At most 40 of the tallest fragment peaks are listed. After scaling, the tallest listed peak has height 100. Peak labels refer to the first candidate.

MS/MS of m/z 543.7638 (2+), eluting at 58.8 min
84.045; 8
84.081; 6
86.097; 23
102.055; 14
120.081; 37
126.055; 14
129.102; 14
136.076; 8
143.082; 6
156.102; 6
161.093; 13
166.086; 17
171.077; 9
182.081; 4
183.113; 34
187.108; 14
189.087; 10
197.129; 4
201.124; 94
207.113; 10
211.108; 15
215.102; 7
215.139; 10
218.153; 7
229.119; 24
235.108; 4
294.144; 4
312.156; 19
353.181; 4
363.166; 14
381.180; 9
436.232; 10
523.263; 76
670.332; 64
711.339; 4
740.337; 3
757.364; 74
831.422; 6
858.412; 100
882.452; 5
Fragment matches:
m/z 166.086: y1
m/z 436.232: y3
m/z 523.263: y4
m/z 670.332: y5
m/z 757.364: y6
m/z 858.412: y7
m/z 229.119: b2
m/z 740.337: y6-NH3
m/z 211.108: b2-H2O
m/z 312.156: b3-H2O
m/z 102.055: a1
m/z 201.124: a2
m/z 161.093: int TS-CO
m/z 171.077: int TS-H2O
m/z 189.087: int TS
m/z 207.113: int SF-CO
m/z 235.108: int SF
m/z 84.045: Imm-E-H2O
m/z 120.081: Imm-F
Putative peptide: EVTSFSNRF (near certain, 99%)
Elemental formula: C48H71N13O16 | Precursor error: -1.0 ppm | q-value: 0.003 | Protein: FAD synthase (FLAD1, Q8NFF5) | Position in protein: 162-170

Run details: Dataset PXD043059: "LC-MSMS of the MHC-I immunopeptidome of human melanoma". The sample originates from Homo sapiens. Sample details: extract: MHC class I immunoprecipitated peptides. The peptides were analyzed without enzymatic digestion. Instrument of acquisition: orbitrap.